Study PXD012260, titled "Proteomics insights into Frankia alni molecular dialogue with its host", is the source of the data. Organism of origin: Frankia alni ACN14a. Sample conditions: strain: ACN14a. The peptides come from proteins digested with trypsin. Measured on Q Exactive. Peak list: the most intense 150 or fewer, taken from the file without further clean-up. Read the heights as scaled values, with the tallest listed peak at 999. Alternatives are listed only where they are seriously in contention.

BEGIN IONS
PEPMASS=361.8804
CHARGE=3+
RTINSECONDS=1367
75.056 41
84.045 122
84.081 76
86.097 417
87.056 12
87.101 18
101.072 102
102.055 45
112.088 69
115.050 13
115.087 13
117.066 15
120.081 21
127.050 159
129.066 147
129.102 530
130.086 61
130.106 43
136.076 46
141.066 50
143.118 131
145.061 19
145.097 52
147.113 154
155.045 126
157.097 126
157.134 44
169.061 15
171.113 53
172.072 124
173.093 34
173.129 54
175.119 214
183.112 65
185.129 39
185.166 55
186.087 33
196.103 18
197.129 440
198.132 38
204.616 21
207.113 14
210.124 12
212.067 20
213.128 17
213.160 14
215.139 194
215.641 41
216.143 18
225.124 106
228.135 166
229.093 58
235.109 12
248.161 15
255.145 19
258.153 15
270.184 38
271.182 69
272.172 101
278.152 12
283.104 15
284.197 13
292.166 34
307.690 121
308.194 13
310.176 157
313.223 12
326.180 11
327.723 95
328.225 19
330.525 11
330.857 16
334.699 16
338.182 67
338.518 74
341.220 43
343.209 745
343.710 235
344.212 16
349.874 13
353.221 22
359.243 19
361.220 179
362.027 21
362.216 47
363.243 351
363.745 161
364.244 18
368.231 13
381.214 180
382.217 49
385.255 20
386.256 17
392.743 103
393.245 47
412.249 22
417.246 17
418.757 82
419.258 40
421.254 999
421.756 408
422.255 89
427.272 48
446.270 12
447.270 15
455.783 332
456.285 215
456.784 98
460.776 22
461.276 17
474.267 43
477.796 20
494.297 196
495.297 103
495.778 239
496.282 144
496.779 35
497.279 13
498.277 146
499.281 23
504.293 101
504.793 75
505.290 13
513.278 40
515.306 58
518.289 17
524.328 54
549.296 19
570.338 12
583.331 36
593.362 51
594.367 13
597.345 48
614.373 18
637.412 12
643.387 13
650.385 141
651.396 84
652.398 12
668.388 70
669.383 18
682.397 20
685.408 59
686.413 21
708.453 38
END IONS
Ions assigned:
* 175.119 = y1
* 272.172 = y2
* 515.306 = y4
* 258.153 = y4^2
* 614.373 = y5
* 307.690 = y5^2
* 685.408 = y6
* 343.209 = y6^2
* 392.743 = y7^2
* 421.254 = y8^2
* 477.796 = y9^2
* 255.145 = y2-17
* 498.277 = y4-17
* 597.345 = y5-17
* 668.388 = y6-17
* 334.699 = y6-17^2
* 412.249 = y8-18^2
* 225.124 = b2-18
* 381.214 = b4-18
* 102.055 = a1
* 215.139 = a2
* 228.135 = internal GVA
* 270.184 = internal LGV
* 341.220 = internal LGVA
* 84.045 = imm E-18
* 86.097 = imm L/I
* 112.088 = imm R-17
* 87.101 = imm L/I iso1
* 216.143 = a2 iso1
* 308.194 = y5^2 iso1
* 343.710 = y6^2 iso1
* 344.212 = y6^2 iso2
* 382.217 = b4-18 iso1
* 393.245 = y7^2 iso1
* 421.756 = y8^2 iso1
* 422.255 = y8^2 iso2
* 499.281 = y4-17 iso1
* 686.413 = y6 iso1
Proposed peptide: ELGVAVSRPR, probability 99%
Modified residues: none
From protein: Glycosyl transferase (FRAAL1236, Q0RRC3)
Residues: 259-268
Species: Frankia alni
Neutral mass: 1082.619 Da
Residues whose order the peaks leave open: S7-R8